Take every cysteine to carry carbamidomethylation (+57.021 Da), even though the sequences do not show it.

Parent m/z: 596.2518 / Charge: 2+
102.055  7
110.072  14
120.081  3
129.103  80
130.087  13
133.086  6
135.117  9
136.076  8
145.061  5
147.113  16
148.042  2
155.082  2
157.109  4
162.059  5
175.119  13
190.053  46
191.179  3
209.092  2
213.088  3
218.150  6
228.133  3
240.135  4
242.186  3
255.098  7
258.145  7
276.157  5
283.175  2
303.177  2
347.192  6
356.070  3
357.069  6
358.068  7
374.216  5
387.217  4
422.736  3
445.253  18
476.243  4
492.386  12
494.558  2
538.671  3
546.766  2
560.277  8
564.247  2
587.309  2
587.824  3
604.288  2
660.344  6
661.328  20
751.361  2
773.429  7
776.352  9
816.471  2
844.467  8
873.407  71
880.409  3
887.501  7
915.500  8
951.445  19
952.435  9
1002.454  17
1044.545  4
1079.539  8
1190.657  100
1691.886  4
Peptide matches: {"[Acetyl]-M[Oxidation]EPDTDAAQR": "firm"}
Modified residues: acetylation on the N-terminus and oxidation on M1
Intensity explained: 34%
Backbone bonds with an ion: 9 of 9
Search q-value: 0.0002
Protein match: Acireductone dioxygenase (Fe(2+)-requiring) (Tb04.5D20.430, Q57UT9)
Organism: Trypanosoma brucei
Measured neutral mass: 1190.489 Da
Order not fixed by the main ion series: none
Explained peaks: 175.12 y1, 303.18 y2, 374.22 y3, 445.25 y4, 560.28 y5, 661.33 y6, 776.35 y7, 873.41 y8, 1002.45 y9, 190.05 b1, 157.11 y1-H2O, 255.10 b2-CH4SO, 162.06 a1, 102.06 immonium E

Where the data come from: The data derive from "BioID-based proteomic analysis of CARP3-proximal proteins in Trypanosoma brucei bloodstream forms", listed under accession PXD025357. The specimen is from Trypanosoma brucei. Sample details: material: cells; time: bloodstream form. Digestion: trypsin. Instrument used: Q Exactive. Fragment m/z values are singly charged equivalents where a charge could be assigned, and as recorded otherwise.